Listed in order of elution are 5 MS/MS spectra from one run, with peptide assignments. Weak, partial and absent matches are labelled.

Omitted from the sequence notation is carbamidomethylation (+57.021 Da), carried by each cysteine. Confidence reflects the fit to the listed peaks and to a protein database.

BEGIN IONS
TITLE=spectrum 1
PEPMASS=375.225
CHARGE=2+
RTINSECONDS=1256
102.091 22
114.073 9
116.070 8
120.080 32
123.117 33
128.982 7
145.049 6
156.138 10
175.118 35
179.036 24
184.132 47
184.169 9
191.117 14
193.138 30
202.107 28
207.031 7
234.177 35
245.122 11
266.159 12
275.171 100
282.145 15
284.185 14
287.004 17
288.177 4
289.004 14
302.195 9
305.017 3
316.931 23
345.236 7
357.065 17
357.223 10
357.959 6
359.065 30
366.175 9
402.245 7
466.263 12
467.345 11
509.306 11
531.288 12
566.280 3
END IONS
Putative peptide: no peptide assigned

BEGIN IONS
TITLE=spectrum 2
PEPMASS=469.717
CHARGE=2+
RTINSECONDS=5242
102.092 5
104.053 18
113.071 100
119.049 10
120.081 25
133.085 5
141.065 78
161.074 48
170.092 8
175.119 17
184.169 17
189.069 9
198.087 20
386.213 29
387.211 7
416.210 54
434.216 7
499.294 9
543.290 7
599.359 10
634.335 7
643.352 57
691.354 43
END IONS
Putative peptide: no peptide assigned

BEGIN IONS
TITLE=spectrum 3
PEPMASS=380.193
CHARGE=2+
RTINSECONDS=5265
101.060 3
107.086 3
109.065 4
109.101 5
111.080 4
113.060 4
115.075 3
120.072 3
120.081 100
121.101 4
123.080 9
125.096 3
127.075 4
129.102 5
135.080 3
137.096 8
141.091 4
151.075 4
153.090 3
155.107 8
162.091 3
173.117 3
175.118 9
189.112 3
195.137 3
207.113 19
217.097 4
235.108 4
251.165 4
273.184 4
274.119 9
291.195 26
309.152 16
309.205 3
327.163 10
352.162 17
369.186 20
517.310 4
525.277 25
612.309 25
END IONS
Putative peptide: none found

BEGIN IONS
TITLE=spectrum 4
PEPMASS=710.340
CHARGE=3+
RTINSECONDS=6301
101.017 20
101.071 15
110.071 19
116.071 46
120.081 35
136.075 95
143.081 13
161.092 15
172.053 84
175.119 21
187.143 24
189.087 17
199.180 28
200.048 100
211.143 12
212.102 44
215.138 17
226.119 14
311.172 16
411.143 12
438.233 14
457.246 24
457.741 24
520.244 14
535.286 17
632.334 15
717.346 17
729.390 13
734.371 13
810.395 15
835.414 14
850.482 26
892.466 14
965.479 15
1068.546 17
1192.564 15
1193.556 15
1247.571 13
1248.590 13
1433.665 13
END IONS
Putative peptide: not identified

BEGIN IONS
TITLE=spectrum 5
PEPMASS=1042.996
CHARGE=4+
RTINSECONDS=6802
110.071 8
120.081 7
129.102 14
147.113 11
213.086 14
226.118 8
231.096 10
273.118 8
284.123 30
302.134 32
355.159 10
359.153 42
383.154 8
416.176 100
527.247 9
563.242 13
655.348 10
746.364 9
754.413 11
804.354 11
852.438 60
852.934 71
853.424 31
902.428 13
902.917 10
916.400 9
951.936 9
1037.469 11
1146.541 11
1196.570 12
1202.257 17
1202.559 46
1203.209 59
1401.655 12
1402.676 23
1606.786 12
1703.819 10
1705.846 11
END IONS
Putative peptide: none found

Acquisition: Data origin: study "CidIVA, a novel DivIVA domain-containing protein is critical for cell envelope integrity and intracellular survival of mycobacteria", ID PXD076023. FLAG immunoprecipitation from cell lysates; reduction with TCEP, alkylation with iodoacetamide, trypsin digestion 16 h at 37 °C, C18 cleanup; LC-MS/MS on Orbitrap, Proteome Discoverer results. Recorded for this sample: organism: Mycobacterium smegmatis; material: cell lysate immunoprecipitate; treatment: anti-FLAG pull-down; time: 12 h growth. The digesting enzyme was trypsin. The measurements used orbitrap as the mass spectrometer and HCD for fragmentation.